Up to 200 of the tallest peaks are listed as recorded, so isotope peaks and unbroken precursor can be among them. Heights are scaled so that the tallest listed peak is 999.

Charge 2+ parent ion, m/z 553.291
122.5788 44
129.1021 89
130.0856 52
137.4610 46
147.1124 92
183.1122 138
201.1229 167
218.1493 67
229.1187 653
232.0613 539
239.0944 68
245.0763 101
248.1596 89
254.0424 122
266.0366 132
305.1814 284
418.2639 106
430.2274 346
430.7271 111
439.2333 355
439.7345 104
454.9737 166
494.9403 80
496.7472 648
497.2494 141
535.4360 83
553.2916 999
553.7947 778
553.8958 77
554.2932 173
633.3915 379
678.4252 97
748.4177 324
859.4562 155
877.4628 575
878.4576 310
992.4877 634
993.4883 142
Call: LDEDSKLSAK
Conf.: 99%
PTMs: none
Molecular formula: C46H80N12O19
Bond coverage: 8 of 9
From protein: DEP domain-containing protein 7 (DEPDC7, Q96QD5)
Species: Homo sapiens
Order not fixed by the main ion series: S5-K6
Matched peaks:
147.1124	y1 +K
218.1493	y2 +A
305.1814	y3 +S
418.2639	y4 +L
633.3915	y6 +SK
748.4177	y7 +D
877.4628	y8 +E
439.2333	y8++
992.4877	y9 +D
496.7472	y9++
229.1187	b2 +LD
129.1021	y1-H2O
130.0856	y1-NH3
859.4562	y8-H2O
430.2274	y8-H2O++
201.1229	a2
553.2916	precursor++
245.0763	int. DE
430.7271	y8-H2O++ isotope
439.7345	y8++ isotope
497.2494	y9++ isotope
553.7947	precursor++ isotope
554.2932	precursor++ 2nd isotope
993.4883	y9 isotope

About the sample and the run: The biological material was derived from Homo sapiens. Fragmentation was carried out by HCD.